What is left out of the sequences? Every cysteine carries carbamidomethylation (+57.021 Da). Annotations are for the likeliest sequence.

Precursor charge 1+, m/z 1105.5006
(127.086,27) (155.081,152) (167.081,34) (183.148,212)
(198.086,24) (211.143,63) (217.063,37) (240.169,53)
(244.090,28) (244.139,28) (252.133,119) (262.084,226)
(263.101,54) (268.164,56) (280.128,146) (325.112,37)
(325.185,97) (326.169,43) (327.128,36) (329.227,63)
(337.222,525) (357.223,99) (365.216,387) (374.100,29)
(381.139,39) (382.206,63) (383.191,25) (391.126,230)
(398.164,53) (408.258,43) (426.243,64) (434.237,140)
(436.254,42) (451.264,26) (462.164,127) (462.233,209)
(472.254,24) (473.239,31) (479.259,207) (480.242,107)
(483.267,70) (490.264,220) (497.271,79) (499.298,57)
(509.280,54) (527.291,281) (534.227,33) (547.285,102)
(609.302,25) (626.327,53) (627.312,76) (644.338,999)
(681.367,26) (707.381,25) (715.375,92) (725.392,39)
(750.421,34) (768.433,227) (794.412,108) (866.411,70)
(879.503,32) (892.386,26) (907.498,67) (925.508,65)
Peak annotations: 280.128 -> y2 +NF; 490.264 -> y4 +PI; 547.285 -> y5 +G; 644.338 -> y6 +P; 715.375 -> y7 +A; 262.084 -> b2 +M[+15.9949]N; 391.126 -> b3 +E; 462.164 -> b4 +A; 472.254 -> y4-H2O; 627.312 -> y6-NH3; 198.086 -> b2-CH4SO; 327.128 -> b3-CH4SO; 398.164 -> b4-CH4SO; 252.133 -> int PGP; 268.164 -> int GPI; 325.185 -> int PIN; 365.216 -> int PGPI; 382.206 -> int GPIN; 479.259 -> int PGPIN
Leading candidate: M[+15.9949]NEAPGPINF
Certainty: 99%
Modified residues: oxidation on M1 | Molecular formula: C48H72N12O16S | Calculated monoisotopic mass: 1104.4910 Da | Error: +2.1 ppm | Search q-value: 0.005 | Residues whose order the peaks leave open: M1-N2, P7-I8, N9-F10

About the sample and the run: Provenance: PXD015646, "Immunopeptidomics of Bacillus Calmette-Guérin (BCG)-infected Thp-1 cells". Sample conditions: organism: Homo sapiens infected with Mycobacterium bovis BCG; strain: THP-1; material: macrophage-like cells (PMA-differentiated); treatment: infection with BCG-GFP; extract: HLA class I-bound peptides (W6/32 immunoprecipitation); fraction: pooled even HPLC fractions. A protease was not used on the sample before the peptides were measured. Spectrometer: Orbitrap Fusion Lumos.